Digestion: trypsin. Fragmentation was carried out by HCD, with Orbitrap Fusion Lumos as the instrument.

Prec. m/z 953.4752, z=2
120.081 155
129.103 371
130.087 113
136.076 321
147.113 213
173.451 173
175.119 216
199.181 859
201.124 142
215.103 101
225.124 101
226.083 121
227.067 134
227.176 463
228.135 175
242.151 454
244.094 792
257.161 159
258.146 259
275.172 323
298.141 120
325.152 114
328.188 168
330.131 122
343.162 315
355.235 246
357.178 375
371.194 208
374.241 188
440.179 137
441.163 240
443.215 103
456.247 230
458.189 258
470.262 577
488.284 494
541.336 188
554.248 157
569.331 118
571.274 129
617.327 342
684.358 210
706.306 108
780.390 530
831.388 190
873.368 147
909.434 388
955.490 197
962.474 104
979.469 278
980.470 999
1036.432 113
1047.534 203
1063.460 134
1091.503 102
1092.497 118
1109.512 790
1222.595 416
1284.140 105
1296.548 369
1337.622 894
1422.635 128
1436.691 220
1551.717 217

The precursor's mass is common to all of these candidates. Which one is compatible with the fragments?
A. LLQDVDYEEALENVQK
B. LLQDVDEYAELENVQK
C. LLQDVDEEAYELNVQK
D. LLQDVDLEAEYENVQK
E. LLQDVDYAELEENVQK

Final answer: D, LLQDVDLEAEYENVQK.

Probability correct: 0.99
Interpreted peaks: 980.470 -> y8 | 1337.622 -> y11 | 199.181 -> a2 | 244.094 -> int. QD | 1109.512 -> y9 | 470.262 -> b4 | 780.390 -> y6 | 488.284 -> y4 | 227.176 -> b2 | 242.151 -> int. LQ | 1222.595 -> y10 | 909.434 -> y7 | 357.178 -> int. LQD | 129.103 -> y1-H2O | 617.327 -> y5 | 275.172 -> y2 | 136.076 -> Y immonium | 343.162 -> int. QDV | 258.146 -> y2-NH3 | 458.189 -> int. QDVD | 355.235 -> b3 | 456.247 -> int. LQDV | 1436.691 -> y12 | 1551.717 -> y13 | 147.113 -> y1 | 684.358 -> b6 | 831.388 -> y14-H2O++ | 541.336 -> a5 | 374.241 -> y3 | 228.135 -> int. VQ | 328.188 -> int. VDL | 257.161 -> y2-H2O | 330.131 -> int. DVD | 569.331 -> b5 | 1092.497 -> y9-NH3 | 130.087 -> y1-NH3 | 443.215 -> int. DVDL | 1091.503 -> y9-H2O | 215.103 -> int. DV